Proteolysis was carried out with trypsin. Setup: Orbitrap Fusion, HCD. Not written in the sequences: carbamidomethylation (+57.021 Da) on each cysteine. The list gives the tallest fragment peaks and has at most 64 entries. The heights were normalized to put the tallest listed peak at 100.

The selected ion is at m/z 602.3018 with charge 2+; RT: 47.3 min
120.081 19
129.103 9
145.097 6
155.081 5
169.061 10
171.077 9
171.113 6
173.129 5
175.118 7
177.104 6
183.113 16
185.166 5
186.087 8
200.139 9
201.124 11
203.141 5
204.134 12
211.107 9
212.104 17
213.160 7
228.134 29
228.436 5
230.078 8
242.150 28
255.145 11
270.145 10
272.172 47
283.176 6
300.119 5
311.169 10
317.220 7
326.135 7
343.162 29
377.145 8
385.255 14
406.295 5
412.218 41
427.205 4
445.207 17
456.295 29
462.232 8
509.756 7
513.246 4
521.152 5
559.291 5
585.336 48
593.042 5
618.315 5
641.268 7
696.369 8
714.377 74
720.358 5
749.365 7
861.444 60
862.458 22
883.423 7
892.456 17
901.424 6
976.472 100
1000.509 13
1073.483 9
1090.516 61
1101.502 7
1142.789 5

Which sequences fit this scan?
INDFEEAIPR, confident

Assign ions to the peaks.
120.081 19 Imm-F
129.103 9 unassigned
145.097 6 unassigned
155.081 5 unassigned
169.061 10 unassigned
171.077 9 unassigned
171.113 6 unassigned
173.129 5 unassigned
175.118 7 y1
177.104 6 unassigned
183.113 16 unassigned
185.166 5 unassigned
186.087 8 unassigned
200.139 9 a2
201.124 11 unassigned
203.141 5 unassigned
204.134 12 unassigned
211.107 9 b2-NH3
212.104 17 unassigned
213.160 7 unassigned
228.134 29 b2
228.436 5 unassigned
230.078 8 ND internal
242.150 28 unassigned
255.145 11 y2-NH3
270.145 10 unassigned
272.172 47 y2
283.176 6 unassigned
300.119 5 unassigned
311.169 10 unassigned
317.220 7 unassigned
326.135 7 b3-NH3
343.162 29 b3
377.145 8 NDF internal
385.255 14 y3
406.295 5 unassigned
412.218 41 unassigned
427.205 4 unassigned
445.207 17 unassigned
456.295 29 y4
462.232 8 unassigned
509.756 7 unassigned
513.246 4 unassigned
521.152 5 unassigned
559.291 5 unassigned
585.336 48 y5
593.042 5 unassigned
618.315 5 unassigned
641.268 7 unassigned
696.369 8 y6-H2O
714.377 74 y6
720.358 5 unassigned
749.365 7 unassigned
861.444 60 y7
862.458 22 unassigned
883.423 7 unassigned
892.456 17 unassigned
901.424 6 unassigned
976.472 100 y8
1000.509 13 unassigned
1073.483 9 y9-NH3
1090.516 61 y9
1101.502 7 unassigned
1142.789 5 unassigned

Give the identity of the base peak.
The identity of the m/z 976.472 peak is y8: the last 8 residues (DFEEAIPR), charge 1+.